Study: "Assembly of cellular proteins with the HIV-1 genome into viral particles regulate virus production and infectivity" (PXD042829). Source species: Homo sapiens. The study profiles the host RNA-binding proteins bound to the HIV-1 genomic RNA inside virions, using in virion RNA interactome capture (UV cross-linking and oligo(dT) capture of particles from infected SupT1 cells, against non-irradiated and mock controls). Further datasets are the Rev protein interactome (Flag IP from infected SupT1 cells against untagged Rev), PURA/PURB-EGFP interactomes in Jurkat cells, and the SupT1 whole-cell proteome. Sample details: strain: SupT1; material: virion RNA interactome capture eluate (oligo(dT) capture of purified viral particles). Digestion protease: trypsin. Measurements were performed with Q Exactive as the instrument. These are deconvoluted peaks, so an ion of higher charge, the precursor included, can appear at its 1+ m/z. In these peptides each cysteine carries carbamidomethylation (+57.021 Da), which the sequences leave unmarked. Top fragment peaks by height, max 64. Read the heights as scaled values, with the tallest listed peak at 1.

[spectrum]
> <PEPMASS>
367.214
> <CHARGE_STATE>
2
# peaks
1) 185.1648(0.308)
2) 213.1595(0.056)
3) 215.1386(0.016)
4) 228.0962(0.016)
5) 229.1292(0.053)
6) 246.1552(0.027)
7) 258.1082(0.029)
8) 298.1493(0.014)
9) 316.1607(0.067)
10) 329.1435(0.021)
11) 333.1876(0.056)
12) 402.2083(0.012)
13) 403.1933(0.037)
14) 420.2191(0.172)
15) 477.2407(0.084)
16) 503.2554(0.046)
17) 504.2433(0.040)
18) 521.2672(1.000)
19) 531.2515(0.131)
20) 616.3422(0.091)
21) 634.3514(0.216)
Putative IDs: {"VLSTSAR": 0.80, "VLTSSAR": 0.15}
Measured neutral mass: 732.413 Da
Annotation (best match):
m/z 246.1552: y2 +AR
m/z 333.1876: y3 +S
m/z 521.2672: y5 +ST
m/z 634.3514: y6 +L
m/z 213.1595: b2 +VL
m/z 229.1292: y2-NH3
m/z 316.1607: y3-NH3
m/z 503.2554: y5-H2O
m/z 504.2433: y5-NH3
m/z 616.3422: y6-H2O
m/z 185.1648: a2